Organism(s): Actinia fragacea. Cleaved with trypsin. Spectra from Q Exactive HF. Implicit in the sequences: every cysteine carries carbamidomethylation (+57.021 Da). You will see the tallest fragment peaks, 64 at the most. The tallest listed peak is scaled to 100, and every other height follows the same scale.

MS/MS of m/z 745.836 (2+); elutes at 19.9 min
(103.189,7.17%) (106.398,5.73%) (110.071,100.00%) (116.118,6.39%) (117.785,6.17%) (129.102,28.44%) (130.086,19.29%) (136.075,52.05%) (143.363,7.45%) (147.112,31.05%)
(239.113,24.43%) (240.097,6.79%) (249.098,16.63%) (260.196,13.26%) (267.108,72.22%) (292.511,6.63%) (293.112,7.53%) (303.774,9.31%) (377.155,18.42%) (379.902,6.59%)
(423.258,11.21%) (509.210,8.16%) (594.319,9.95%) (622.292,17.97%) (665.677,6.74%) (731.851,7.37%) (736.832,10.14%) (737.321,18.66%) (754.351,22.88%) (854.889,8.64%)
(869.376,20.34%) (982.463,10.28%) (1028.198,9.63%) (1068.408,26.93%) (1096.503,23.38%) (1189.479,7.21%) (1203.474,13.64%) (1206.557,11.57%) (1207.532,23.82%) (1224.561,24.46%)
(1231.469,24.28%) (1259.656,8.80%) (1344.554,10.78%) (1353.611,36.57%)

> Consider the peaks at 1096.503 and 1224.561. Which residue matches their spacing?
Peak-to-peak difference 128.058; matches glutamine (Q), residue mass 128.059.

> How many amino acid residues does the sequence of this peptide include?
Its length is 13 residues.

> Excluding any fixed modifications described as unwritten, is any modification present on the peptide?
No modifications to list.

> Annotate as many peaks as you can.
{"H immonium": 110.071, "y1-H2O": 129.102, "y1-NH3": 130.086, "Y immonium": 136.075, "y1": 147.112, "a2": 239.113, "b2-H2O": 249.098, "y2": 260.196, "b2": 267.108, "b3-H2O": 377.155, "y3": 423.258, "b4": 509.210, "y6": 594.319, "b5": 622.292, "parent-H2O 2+": 736.832, "b6": 737.321, "y7": 754.351, "y8": 869.376, "y9": 982.463, "b10": 1068.408, "y10": 1096.503, "a11": 1203.474, "y11-H2O": 1206.557, "y11-NH3": 1207.532, "y11": 1224.561, "b11": 1231.469, "b12": 1344.554, "y12": 1353.611}

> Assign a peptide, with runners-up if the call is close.
  HEQNIDCGGGYIK (prob. 0.99)

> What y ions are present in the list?
y1, y2, y3, y6, y7, y8, y9, y10, y11 and y12.

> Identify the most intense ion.
m/z 110.071 = H immonium; the immonium ion of histidine.

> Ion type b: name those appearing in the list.
b2, b4, b5, b6, b10, b11 and b12.